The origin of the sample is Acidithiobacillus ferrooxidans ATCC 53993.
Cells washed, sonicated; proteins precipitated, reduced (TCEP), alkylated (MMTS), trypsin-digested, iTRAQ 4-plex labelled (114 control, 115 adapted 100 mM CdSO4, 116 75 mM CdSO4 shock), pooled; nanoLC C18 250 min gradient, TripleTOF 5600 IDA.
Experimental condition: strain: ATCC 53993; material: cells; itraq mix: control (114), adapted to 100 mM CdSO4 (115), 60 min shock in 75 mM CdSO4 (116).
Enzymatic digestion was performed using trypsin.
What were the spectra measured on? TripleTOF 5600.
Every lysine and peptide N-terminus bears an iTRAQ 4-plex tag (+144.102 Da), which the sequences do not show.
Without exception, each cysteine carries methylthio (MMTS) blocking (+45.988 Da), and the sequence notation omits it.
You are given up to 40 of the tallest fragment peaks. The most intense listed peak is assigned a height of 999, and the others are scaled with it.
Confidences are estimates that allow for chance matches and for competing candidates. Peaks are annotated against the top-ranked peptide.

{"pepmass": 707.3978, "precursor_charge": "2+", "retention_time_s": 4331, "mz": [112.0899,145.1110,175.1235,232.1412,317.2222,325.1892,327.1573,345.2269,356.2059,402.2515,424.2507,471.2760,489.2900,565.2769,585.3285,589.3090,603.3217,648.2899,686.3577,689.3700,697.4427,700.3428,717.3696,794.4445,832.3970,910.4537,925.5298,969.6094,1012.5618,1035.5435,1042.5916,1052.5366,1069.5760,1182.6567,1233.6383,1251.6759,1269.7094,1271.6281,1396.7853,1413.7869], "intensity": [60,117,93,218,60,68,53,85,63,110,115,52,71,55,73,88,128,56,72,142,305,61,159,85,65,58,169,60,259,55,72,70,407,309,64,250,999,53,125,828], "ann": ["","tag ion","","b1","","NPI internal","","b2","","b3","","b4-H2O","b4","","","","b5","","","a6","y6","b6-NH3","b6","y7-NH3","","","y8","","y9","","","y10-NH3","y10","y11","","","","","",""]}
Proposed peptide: SLGSNNPINVVR
Confidence in the match: 99%
Alternative assignments: none found
Calculated mass: 1412.7858 Da
Cleavages seen: 6 of 11
Protein: Small ribosomal subunit protein uS5 (rpsE, B5ELZ6)
Taxon: Acidithiobacillus ferrooxidans
Neutral mass: 1412.781 Da